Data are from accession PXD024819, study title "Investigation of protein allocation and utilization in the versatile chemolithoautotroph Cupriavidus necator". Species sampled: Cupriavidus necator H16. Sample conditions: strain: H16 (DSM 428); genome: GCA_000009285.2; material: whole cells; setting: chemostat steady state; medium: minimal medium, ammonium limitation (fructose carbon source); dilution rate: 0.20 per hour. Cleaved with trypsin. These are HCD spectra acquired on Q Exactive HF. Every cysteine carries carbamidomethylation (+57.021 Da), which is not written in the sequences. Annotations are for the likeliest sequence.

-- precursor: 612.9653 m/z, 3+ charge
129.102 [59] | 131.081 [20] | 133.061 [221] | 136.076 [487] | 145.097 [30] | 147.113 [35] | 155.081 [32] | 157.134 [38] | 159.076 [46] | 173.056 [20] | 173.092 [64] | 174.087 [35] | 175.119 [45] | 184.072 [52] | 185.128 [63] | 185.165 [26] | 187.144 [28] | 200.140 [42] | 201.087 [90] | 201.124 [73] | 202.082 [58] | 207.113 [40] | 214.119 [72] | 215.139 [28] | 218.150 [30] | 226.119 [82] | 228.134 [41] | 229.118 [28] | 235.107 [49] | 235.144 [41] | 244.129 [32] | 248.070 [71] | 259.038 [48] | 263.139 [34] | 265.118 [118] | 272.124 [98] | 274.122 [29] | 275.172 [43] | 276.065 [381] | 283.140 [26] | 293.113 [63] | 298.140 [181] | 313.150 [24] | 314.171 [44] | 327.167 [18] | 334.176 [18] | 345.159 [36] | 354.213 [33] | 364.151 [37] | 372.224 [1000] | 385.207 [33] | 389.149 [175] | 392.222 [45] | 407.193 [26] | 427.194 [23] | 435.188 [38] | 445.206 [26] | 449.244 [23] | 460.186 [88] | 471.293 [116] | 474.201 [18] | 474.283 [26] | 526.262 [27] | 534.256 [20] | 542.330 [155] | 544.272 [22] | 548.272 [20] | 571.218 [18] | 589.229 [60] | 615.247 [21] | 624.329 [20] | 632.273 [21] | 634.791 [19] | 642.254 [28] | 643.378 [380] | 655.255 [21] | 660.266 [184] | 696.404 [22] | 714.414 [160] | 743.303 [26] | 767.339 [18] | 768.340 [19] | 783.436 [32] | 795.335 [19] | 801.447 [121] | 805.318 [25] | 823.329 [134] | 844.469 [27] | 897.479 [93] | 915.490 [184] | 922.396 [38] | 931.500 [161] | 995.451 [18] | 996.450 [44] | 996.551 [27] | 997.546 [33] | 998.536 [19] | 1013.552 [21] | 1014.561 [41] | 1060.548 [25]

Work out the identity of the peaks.
372.224 y(4); 136.076 Y immonium; 276.065 b(2); 643.378 y(7); 660.266 b(6); 915.490 y(10); 389.149 b(3); 714.414 y(8); 542.330 y(6); 823.329 b(7); 801.447 y(9); 471.293 y(5); 272.124 internal AEA; 897.479 y(10)-H2O; 201.087 internal AE; 460.186 b(4); 226.119 internal PGA; 201.124 y(2)-NH3; 214.119 internal VN; 248.070 a(2); 173.092 internal AT; 185.128 internal LA; 589.229 b(5); 129.102 y(1)-H2O; 202.082 internal NS; 184.072 internal NS-H2O; 235.107 internal AY; 159.076 internal SA; 392.222 y(9)-H2O++; 314.171 internal LAE; 275.172 y(3); 200.140 y(2)-H2O; 235.144 internal YV-CO; 1014.561 y(11); 207.113 internal AY-CO; 435.188 internal AEAY; 922.396 b(8); 157.134 internal LA-CO; 364.151 internal EAY; 345.159 internal CLA; 147.113 y(1); 174.087 internal NS-CO; 263.139 internal YV; 354.213 y(4)-H2O; 997.546 y(11)-H2O M+1; 385.207 internal LAEA; 244.129 internal ATA; 155.081 internal PG; 783.436 y(9)-H2O; 145.097 internal AT-CO; 218.150 y(2); 274.122 internal CL; 642.254 b(6)-H2O; 996.551 y(11)-H2O; 805.318 b(7)-H2O; 449.244 y(10)-H2O++; 696.404 y(8)-H2O; 632.273 a(6); 131.081 internal SA-CO; 795.335 a(7); 334.176 internal AYV; 571.218 b(5)-H2O; 474.201 internal CLAE

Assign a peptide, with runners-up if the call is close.
DCLAEAYVNSATAVPGAK
Match probability: 99%